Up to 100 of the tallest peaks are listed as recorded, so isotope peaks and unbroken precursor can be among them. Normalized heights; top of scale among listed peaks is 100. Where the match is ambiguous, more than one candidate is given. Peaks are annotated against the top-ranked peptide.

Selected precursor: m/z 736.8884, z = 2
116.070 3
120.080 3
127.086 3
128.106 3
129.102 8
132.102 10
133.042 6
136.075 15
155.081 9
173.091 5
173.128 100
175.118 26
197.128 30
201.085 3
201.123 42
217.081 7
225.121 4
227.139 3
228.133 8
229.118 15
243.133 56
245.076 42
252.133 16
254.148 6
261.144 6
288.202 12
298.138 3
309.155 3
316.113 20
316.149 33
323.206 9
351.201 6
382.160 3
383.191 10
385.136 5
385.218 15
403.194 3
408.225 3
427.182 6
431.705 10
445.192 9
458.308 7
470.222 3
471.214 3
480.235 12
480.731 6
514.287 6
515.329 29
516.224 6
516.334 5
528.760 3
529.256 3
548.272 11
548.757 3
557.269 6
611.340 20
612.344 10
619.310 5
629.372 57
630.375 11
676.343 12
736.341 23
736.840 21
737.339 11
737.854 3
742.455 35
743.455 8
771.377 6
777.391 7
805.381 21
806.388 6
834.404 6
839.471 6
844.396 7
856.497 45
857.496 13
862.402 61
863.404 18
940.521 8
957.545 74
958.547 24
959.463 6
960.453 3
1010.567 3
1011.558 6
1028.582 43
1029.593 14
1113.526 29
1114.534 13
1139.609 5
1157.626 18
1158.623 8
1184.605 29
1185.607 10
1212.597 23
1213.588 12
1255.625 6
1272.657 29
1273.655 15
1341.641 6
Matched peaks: 175.118 y(1), 288.202 y(2), 458.308 y(4), 515.329 y(5), 629.372 y(6), 742.455 y(7), 856.497 y(8), 957.545 y(9), 1028.582 y(10), 1157.626 y(11), 1272.657 y(12), 201.123 b(2), 316.149 b(3), 445.192 b(4), 516.224 b(5), 844.396 b(8), 839.471 y(8)-NH3, 940.521 y(9)-NH3, 1010.567 y(10)-H2O, 1011.558 y(10)-NH3, 1139.609 y(11)-H2O, 1255.625 y(12)-NH3, 298.138 b(3)-H2O, 427.182 b(4)-H2O, 173.128 a(2), 155.081 internal AT-H2O, 173.091 internal AT, 201.085 internal EA, 217.081 internal DE-CO, 228.133 internal NL, 229.118 internal LD, 245.076 internal DE, 316.113 internal DEA, 516.334 y(5) M+1, 630.375 y(6) M+1, 743.455 y(7) M+1, 857.496 y(8) M+1, 958.547 y(9) M+1, 1029.593 y(10) M+1, 1158.623 y(11) M+1, 1273.655 y(12) M+1
Leading candidate: SLDEATNLNGGLLR (0.99)
PTMs: none
Formula: C61H105N19O23
Monoisotopic mass: 1471.7631 Da
Share of listed intensity explained: 56%
Source protein: Inter-alpha-trypsin inhibitor heavy chain H1 (ITIH1, P19827)
Location: 363-376
Taxon: Homo sapiens
Order taken from the database: S1-L2, G11-L12

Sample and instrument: Sample origin: Homo sapiens. Sample conditions: material: urine; clinical group: healthy; extract: protein fraction (ultrafiltration retentate, digested); fraction: fraction 3-5; method: LC-MS/MS, Q Exactive. Fragmentation used: HCD.